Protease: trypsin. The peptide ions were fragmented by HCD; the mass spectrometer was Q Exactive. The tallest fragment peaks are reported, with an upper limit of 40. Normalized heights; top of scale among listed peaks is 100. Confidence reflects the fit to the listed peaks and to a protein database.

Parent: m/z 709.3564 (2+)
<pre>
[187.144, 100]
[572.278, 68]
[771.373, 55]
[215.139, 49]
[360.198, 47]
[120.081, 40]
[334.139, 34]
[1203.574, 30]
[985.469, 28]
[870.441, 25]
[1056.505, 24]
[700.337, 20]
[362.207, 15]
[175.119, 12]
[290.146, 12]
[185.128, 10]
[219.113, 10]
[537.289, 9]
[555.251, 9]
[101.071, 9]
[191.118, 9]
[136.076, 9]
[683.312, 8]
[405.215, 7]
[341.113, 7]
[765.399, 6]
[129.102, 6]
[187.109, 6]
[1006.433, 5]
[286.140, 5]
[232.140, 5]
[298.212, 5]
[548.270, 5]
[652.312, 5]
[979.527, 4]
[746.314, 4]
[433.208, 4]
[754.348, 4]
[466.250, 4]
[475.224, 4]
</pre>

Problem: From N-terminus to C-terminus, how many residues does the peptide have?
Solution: 13 residues long.

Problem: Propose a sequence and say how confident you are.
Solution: TIFADVAQPDQGR (secure)

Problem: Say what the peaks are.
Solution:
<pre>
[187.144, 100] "a2"
[572.278, 68] "y5"
[771.373, 55] "y7"
[215.139, 49] "b2"
[360.198, 47] "y3"
[120.081, 40] "imm F"
[334.139, 34] "int(FAD)"
[1203.574, 30] "y11"
[985.469, 28] "y9"
[870.441, 25] "y8"
[1056.505, 24] "y10"
[700.337, 20] "y6"
[362.207, 15] "b3"
[175.119, 12] "y1"
[290.146, 12] "n/a"
[185.128, 10] "n/a"
[219.113, 10] "int(FA)"
[537.289, 9] "n/a"
[555.251, 9] "y5-NH3"
[101.071, 9] "imm Q"
[191.118, 9] "int(FA-CO)"
[136.076, 9] "n/a"
[683.312, 8] "y6-NH3"
[405.215, 7] "n/a"
[341.113, 7] "n/a"
[765.399, 6] "n/a"
[129.102, 6] "n/a"
[187.109, 6] "n/a"
[1006.433, 5] "n/a"
[286.140, 5] "int(ADV)"
[232.140, 5] "y2"
[298.212, 5] "n/a"
[548.270, 5] "b5"
[652.312, 5] "n/a"
[979.527, 4] "n/a"
[746.314, 4] "n/a"
[433.208, 4] "int(FADV)"
[754.348, 4] "y7-NH3"
[466.250, 4] "n/a"
[475.224, 4] "y4"
</pre>

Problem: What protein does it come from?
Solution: rRNA 2'-O-methyltransferase fibrillarin (Fib, Q9W1V3), residues 257 to 269.